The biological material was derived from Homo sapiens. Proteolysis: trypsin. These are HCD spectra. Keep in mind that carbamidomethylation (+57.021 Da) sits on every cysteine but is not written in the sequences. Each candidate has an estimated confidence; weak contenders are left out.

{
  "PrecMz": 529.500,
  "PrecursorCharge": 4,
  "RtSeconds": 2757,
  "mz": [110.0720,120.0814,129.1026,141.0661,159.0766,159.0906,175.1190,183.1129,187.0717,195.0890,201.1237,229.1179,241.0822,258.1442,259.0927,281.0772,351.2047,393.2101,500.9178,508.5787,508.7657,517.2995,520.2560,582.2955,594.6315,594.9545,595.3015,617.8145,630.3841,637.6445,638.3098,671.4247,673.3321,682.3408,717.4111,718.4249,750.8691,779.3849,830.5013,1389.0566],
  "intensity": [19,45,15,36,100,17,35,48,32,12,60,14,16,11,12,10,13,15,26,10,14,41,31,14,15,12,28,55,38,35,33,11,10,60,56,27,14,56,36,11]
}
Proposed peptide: N[Deamidated]AEELGHEAFWEQELRR
Posterior probability: 0.90
Close rivals: n/a
Modifications: deamidation on N1 | Elemental formula: C92H135N27O31 | Theoretical neutral mass: 2113.9817 Da | Intensity explained: 48% | From protein: Ras association domain-containing protein 7 (RASSF7, Q02833) | Observed mass: 2113.971 Da | Residues whose order the peaks leave open: N1-A2, E3-L5, W11-E12, Q13-R16
Assignments: 110.0720 -> imm H | 120.0814 -> imm F | 159.0766 -> a2 | 159.0906 -> imm W | 175.1190 -> y1 | 187.0717 -> b2 | 195.0890 -> int GH | 241.0822 -> int EE-18 | 259.0927 -> int EE | 351.2047 -> y5^2+ | 500.9178 -> y11^3+ | 508.7657 -> y7^2+ | 582.2955 -> y8^2+ | 617.8145 -> y9^2+ | 673.3321 -> y10-18^2+ | 682.3408 -> y10^2+ | 750.8691 -> y11^2+ | 779.3849 -> y12^2+